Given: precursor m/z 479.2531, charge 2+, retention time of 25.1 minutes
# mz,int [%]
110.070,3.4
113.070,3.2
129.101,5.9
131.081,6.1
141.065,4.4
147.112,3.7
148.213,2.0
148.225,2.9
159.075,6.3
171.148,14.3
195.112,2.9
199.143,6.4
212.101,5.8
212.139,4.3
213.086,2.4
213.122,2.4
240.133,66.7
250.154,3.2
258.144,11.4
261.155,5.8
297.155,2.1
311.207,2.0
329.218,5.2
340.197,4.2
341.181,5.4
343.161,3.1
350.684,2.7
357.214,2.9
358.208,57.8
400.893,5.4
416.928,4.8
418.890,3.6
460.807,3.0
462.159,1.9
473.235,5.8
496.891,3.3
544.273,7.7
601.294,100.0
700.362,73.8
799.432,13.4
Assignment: GTVVGADPNK
Match confidence: 0.99
Molecular formula: C40H68N12O15; Theoretical neutral mass: 956.4927 Da; Error: -1.1 ppm; Share of listed intensity explained: 89%; Specificity: one end was not made by the enzyme; Order not shown by the fragments: G1-T2
Marked peaks:
ion	m/z
y1-18	129.101
a2	131.081
b2-18	141.065
y1	147.112
b2	159.075
internal-VV-28	171.148
internal-VV	199.143
internal-PN	212.101
internal-DP	213.086
b3-18	240.133
b3	258.144
y2	261.155
a4	329.218
y3-18	340.197
y3-17	341.181
internal-VGAD	343.161
y7(2+)	350.684
b4	357.214
y3	358.208
y4	473.235
y5	544.273
y6	601.294
y7	700.362
y8	799.432

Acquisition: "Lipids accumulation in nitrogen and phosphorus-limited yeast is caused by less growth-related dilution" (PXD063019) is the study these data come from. The study's record names Yarrowia lipolytica and Rhodotorula toruloides. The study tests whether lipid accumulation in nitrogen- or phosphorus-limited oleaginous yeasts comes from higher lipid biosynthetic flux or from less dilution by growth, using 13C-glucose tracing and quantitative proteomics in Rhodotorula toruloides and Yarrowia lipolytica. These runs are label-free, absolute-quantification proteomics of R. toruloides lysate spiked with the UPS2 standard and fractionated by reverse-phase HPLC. The sample: strain: IFO0880; material: cells; method: label-free data-dependent acquisition, Orbitrap Fusion Lumos. The digesting enzyme was trypsin. Fragmented using HCD.